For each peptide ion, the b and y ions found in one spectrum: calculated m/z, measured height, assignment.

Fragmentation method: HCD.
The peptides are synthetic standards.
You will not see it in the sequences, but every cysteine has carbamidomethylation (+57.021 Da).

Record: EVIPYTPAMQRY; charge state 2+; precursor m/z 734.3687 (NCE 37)
182.081 -- 5 [y_1]
229.118 -- 51 [b_2]
338.182 -- 3 [y_2]
383.189 -- 8 [y_6(2+)]
433.713 -- 4 [y_7(2+)]
466.241 -- 3 [y_3]
597.281 -- 5 [y_4]
602.318 -- 7 [b_5]
643.832 -- 2 [b_11(2+)]
668.318 -- 9 [y_5]
703.366 -- 3 [b_6]
765.371 -- 80 [y_6]
866.419 -- 33 [y_7]
1029.482 -- 23 [y_8]
1126.535 -- 100 [y_9]
1239.619 -- 4 [y_10]

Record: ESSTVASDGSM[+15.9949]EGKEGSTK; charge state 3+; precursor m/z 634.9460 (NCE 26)
217.082 -- 3 [b_2]
563.756 -- 8 [y_11(2+)]
621.269 -- 7 [y_12(2+)]
664.785 -- 33 [y_13(2+)]
691.791 -- 3 [b_14(2+)]
700.304 -- 100 [y_14(2+)]
749.838 -- 26 [y_15(2+)]
800.362 -- 8 [y_16(2+)]
843.878 -- 14 [y_17(2+)]
887.394 -- 3 [y_18(2+)]

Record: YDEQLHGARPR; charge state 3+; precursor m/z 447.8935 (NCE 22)
278.669 -- 7 [y_5(2+)]
279.098 -- 22 [b_2]
347.199 -- 15 [y_6(2+)]
403.741 -- 15 [y_7(2+)]
408.140 -- 4 [b_3]
467.770 -- 25 [y_8(2+)]
532.291 -- 96 [y_9(2+)]
536.199 -- 2 [b_4]
589.805 -- 100 [y_10(2+)]
786.342 -- 2 [b_6]

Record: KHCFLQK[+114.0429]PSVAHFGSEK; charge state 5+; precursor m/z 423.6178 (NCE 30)
147.113 -- 36 [y_1]
266.161 -- 16 [b_2]
276.155 -- 6 [y_2]
287.134 -- 3 [b_4(2+)]
321.163 -- 10 [y_9(3+)]
343.676 -- 13 [b_5(2+)]
352.672 -- 25 [y_6(2+)]
353.514 -- 19 [y_10(3+)]
363.187 -- 11 [y_3]
385.203 -- 9 [b_8(3+)]
388.190 -- 28 [y_7(2+)]
407.705 -- 18 [b_6(2+)]
420.209 -- 52 [y_4]
426.192 -- 12 [b_3]
434.226 -- 4 [y_11(3+)]
437.725 -- 23 [y_8(2+)]
481.241 -- 38 [y_9(2+)]
529.767 -- 100 [y_10(2+)]
567.277 -- 71 [y_5]
573.260 -- 14 [b_4]
686.344 -- 26 [b_5]
704.336 -- 38 [y_6]
775.373 -- 45 [y_7]
814.403 -- 19 [b_6]
874.442 -- 15 [y_8]
961.474 -- 26 [y_9]
1058.526 -- 10 [y_10]

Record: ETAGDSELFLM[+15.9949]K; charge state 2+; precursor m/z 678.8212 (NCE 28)
147.113 -- 27 [y_1]
231.098 -- 40 [b_2]
294.148 -- 81 [y_2]
302.135 -- 5 [b_3]
359.156 -- 4 [b_4]
407.232 -- 80 [y_3]
442.233 -- 3 [y_7(2+)]
474.183 -- 3 [b_5]
528.258 -- 3 [y_9(2+)]
554.301 -- 93 [y_4]
561.215 -- 3 [b_6]
563.776 -- 9 [y_10(2+)]
614.300 -- 3 [y_11(2+)]
667.385 -- 68 [y_5]
690.258 -- 4 [b_7]
796.427 -- 40 [y_6]
803.342 -- 5 [b_8]
883.459 -- 87 [y_7]
950.410 -- 4 [b_9]
998.486 -- 40 [y_8]
1055.508 -- 100 [y_9]
1126.545 -- 90 [y_10]
1227.593 -- 4 [y_11]

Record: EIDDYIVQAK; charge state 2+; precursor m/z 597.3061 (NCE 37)
147.113 -- 19 [y_1]
218.150 -- 52 [y_2]
243.134 -- 9 [b_2]
346.208 -- 52 [y_3]
445.277 -- 100 [y_4]
473.188 -- 2 [b_4]
558.361 -- 45 [y_5]
636.251 -- 1 [b_5]
721.424 -- 21 [y_6]
836.451 -- 12 [y_7]
951.478 -- 22 [y_8]